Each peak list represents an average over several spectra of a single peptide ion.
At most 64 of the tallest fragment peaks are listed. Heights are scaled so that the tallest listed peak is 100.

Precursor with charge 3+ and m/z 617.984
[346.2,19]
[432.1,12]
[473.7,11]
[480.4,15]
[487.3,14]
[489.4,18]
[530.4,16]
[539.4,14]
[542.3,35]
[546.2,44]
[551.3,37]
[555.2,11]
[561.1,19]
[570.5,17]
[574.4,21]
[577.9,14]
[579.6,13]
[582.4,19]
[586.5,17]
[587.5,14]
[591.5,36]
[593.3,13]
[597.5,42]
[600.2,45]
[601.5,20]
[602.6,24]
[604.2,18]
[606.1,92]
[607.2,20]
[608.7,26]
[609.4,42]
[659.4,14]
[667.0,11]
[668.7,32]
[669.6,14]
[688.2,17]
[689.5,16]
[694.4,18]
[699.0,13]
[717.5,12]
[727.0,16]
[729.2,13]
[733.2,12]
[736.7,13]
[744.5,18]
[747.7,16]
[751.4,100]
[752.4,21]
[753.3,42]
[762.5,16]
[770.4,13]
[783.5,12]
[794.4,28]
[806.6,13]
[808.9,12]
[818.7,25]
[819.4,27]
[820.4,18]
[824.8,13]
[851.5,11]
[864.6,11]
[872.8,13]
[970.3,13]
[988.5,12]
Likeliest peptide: ESPSDPYVLLGSFLEAK
Estimated probability: 0.99
Chemical formula: C85H130N18O28 | Calculated monoisotopic mass: 1850.9302 Da | Bonds covered: 7 of 16 | Protein: Hsp90 co-chaperone Cdc37 (cdc37, O94740) | Residues: 76-92 | Taxon: Schizosaccharomyces pombe
Annotated peaks: 694.4 is y6, 751.4 is y7, 864.6 is y8, 489.4 is y9^2, 668.7 is y12^2, 818.7 is y15^2, 988.5 is b9, 551.3 is b10^2, 753.3 is b14^2, 542.3 is b10-18^2, 752.4 is y7 M+1

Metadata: This sample is of Schizosaccharomyces pombe origin. MS/MS fragmentation: CID. Expect fragment mass errors of up to 0.5 m/z.